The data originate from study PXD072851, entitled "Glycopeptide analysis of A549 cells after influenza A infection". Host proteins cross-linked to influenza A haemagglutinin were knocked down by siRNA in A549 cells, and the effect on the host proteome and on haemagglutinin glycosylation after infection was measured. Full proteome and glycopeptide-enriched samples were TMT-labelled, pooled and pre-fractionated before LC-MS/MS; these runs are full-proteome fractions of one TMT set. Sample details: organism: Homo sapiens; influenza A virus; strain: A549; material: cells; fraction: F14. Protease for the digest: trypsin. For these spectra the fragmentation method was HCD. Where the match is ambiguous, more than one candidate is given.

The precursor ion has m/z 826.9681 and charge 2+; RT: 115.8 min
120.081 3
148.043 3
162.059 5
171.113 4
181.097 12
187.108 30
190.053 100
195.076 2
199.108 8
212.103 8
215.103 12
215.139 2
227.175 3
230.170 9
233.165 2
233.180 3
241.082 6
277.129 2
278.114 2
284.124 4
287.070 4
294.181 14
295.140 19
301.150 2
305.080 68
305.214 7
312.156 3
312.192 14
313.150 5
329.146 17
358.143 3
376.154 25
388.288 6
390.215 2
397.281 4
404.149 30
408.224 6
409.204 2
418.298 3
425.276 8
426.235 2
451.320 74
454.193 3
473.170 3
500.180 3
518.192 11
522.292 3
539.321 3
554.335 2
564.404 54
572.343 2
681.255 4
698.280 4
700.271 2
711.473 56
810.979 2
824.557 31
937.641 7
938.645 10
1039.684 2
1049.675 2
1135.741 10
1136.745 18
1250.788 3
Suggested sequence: [Acetyl]-M[Oxidation]DVNPTLLFLK[TMTpro] - 0.35; [Acetyl]-M[Oxidation]DVNPTLIFLK[TMTpro] - 0.30; [Acetyl]-M[Oxidation]DVNPTILFLK[TMTpro] - 0.30
Measured neutral mass: 1651.922 Da
Assigned peaks, assuming the first: 451.320 y(1); 564.404 y(2); 711.473 y(3); 824.557 y(4); 937.641 y(5); 1135.741 y(7); 190.053 b(1); 305.080 b(2); 404.149 b(3); 518.192 b(4); 241.082 b(2)-CH4SO; 287.070 b(2)-H2O; 454.193 b(4)-CH4SO; 500.180 b(4)-H2O; 698.280 b(6)-H2O; 162.059 a(1); 376.154 a(3); 171.113 int(PT-CO); 181.097 int(PT-H2O); 187.108 int(DV-CO); 199.108 int(PT); 212.103 int(NP); 215.103 int(DV); 215.139 int(TL); 227.175 int(LL); 294.181 int(PTL-H2O); 295.140 int(NPT-H2O); 312.192 int(PTL); 313.150 int(NPT); 329.146 int(DVN); 425.276 int(PTLL); 426.235 int(NPTL); 572.343 int(PTLLF); 120.081 immonium F; 305.214 cleaved tag